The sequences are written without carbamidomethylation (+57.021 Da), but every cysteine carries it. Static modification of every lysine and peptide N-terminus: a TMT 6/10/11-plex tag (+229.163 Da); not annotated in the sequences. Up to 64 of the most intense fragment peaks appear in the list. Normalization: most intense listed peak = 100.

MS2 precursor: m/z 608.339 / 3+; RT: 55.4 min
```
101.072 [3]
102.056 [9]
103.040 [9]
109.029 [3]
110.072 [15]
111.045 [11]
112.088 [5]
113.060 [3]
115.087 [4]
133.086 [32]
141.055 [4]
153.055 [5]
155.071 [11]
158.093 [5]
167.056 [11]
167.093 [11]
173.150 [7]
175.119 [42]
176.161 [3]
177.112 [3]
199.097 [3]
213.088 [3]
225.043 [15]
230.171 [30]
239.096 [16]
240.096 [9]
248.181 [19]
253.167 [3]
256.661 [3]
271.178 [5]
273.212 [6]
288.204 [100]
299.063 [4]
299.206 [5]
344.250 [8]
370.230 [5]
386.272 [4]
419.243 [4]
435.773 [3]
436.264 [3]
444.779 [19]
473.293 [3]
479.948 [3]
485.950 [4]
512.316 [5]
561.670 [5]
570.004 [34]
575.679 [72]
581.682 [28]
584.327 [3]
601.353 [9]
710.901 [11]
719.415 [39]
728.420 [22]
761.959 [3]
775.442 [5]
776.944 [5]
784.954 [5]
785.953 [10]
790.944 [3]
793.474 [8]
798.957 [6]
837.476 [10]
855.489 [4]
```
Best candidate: RGS[+79.9663]LPDQKDLR
Estimated probability: 0.99
Runners-up: none
Modified residues: phosphorylation on S3 | Molecular formula: C69[13C]8H134N21[15N]2O25P | Calculated monoisotopic mass: 1821.9868 Da | Backbone bonds with an ion: 4 of 10 | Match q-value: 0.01 | Residues the ladder does not order: G2-D6, Q7-D9
Ions assigned:
* 101.072 = imm Q
* 112.088 = imm R-NH3
* 158.093 = y1-NH3
* 175.119 = y1
* 213.088 = internal PD
* 230.171 = whole tag
* 256.661 = b3-H3PO4++
* 271.178 = y2-NH3
* 288.204 = y2
* 386.272 = b1
* 419.243 = b6-H3PO4++
* 435.773 = y5-H2O++
* 436.264 = y5-NH3++
* 444.779 = y5++
* 473.293 = internal KD
* 512.316 = b3-H3PO4
* 575.679 = parent-H3PO4+++
* 601.353 = internal DQK
* 719.415 = b9-H3PO4++
* 837.476 = b6-H3PO4

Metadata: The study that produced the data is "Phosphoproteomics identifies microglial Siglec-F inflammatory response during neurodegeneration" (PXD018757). The sample was taken from Mus musculus. Experimental condition: method: TMT labelled, phosphopeptide enrichment, LC-MS/MS. The enzyme used for digestion was trypsin. Fragmentation by HCD.